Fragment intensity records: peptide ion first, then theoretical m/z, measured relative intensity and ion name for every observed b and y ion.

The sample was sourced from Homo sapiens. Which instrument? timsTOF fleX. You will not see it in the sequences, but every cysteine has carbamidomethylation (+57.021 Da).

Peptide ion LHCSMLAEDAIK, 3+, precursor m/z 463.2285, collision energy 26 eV
569.268;100[y10 2+] 742.337;96[b6] 813.375;84[b7]
890.465;73[y8] 977.497;69[y9]

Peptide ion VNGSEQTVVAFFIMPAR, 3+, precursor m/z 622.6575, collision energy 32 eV
881.470;54[y7] 914.458;18[b9] 952.507;100[y8]
985.495;18[b10] 1051.576;69[y9]

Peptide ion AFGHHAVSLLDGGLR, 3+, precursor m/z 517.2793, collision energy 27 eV
807.390;100[b8] 830.473;12[y8] 920.474;27[b9]
929.541;29[y9] 1000.579;73[y10] 1137.637;62[y11]

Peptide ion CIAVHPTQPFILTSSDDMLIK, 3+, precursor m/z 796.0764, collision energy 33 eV
821.407;43[y7] 903.471;48[y16 2+] 907.445;54[b8]
908.439;57[y8] 972.001;53[y17 2+] 1007.474;71[b18 2+]
1009.487;100[y9] 1057.054;52[y19 2+] 1064.016;58[b19 2+]
1120.558;34[b20 2+] 1122.571;53[y10] 1151.567;65[b10]
1235.655;48[y11] 1264.651;37[b11]

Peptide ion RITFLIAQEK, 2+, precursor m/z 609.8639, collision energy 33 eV
815.514;31[b7] 848.488;56[y7] 943.572;79[b8]
949.535;65[y8] 1062.619;71[y9] 1072.615;100[b9]

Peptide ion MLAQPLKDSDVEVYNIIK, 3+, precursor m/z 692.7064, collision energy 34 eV
768.419;18[y13 2+] 852.419;33[b15 2+] 878.498;62[y7]
880.975;32[y15 2+] 897.486;40[b8] 916.494;100[y16 2+]
973.036;74[y17 2+] 977.567;47[y8] 984.518;44[b9]
1099.545;57[b10]

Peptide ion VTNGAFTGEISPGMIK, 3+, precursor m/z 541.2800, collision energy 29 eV
590.293;100[b6] 874.470;98[y8] 877.405;55[b9]
931.492;59[y9]

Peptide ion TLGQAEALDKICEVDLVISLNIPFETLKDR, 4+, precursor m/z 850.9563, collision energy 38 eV
514.275;52[b10 2+] 671.336;36[b7] 764.887;45[b14 2+]
784.420;29[b8] 822.401;56[b15 2+] 878.943;36[b16 2+]
879.512;57[y15 2+] 899.447;23[b9] 908.484;21[y7]
928.477;50[b17 2+] 937.025;61[y16 2+] 985.019;40[b18 2+]
986.559;99[y17 2+] 1005.536;100[y8] 1027.542;33[b10]
1028.535;81[b19 2+] 1051.081;36[y18 2+] 1118.620;18[y9]
1131.096;39[y19 2+] 1140.626;42[b11]

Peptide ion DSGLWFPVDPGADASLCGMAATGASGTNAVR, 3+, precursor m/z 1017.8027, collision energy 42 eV
559.251;55[b5] 812.383;53[y17 2+] 832.427;41[y9]
902.441;11[b8] 905.415;16[y19 2+] 933.475;63[y10]
1004.512;90[y11] 1017.468;38[b9] 1017.970;100[y22 2+]
1075.484;41[y23 2+] 1075.549;21[y12] 1173.544;61[y25 2+]

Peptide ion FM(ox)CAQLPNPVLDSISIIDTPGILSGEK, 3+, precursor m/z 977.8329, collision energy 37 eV
800.451;10[y8] 901.499;18[y9] 977.541;36[y19 2+]
978.417;21[b8] 1016.526;100[y10] 1083.089;22[y21 2+]
1129.610;38[y11]

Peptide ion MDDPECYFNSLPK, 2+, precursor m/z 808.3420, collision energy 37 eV
868.456;67[y7] 911.291;91[b7] 1028.487;100[y8]
1157.530;48[y9] 1172.402;24[b9] 1254.582;70[y10]